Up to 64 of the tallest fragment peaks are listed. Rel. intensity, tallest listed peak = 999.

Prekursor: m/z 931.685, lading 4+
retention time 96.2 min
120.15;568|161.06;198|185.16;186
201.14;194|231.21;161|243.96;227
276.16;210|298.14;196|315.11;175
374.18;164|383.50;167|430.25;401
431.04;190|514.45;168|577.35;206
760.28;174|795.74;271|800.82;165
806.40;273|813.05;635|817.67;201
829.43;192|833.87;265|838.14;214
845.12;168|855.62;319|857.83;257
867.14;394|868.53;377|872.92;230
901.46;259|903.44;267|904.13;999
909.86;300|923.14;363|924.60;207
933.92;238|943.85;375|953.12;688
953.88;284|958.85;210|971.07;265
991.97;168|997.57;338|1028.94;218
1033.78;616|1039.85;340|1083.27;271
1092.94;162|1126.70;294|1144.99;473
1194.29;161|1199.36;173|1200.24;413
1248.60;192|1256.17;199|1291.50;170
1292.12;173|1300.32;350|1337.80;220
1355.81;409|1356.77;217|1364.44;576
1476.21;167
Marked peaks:
161.06  y2 +AA
997.57  y9
1039.85  y19^2
1126.70  y32^3
276.16  b2 +QF
1300.32  b25^2
867.14  b25^3
1364.44  b26^2 +Q
909.86  b26^3
1199.36  y34^3 or b23-H2O^2
120.15  imm. F
Best match: QFAESVGENTVHGSDSADNARLEIAQFFNEADIAA (confidence 0.90)
Mods: none; Chemical formula: C159H239N45O59; Calculated monoisotopic mass: 3722.7085 Da; Intensity explained: 20%; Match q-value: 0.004; Protein: Nucleoside diphosphate kinase (ndk, A9W4A4); Residues: 106-140; Species: Methylorubrum extorquens; Measured neutral mass: 3722.711 Da; Stretches of unproven order: Q1-F2, E4-S16, A17-A25, F27-I33

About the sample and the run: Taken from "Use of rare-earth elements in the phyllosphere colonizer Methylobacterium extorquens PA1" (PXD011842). Sample: Methylorubrum extorquens PA1. Digestion enzyme: trypsin. The instrument was Orbitrap Fusion, and the fragmentation method was HCD. Low-resolution MS/MS; allow 0.5 m/z on fragment masses.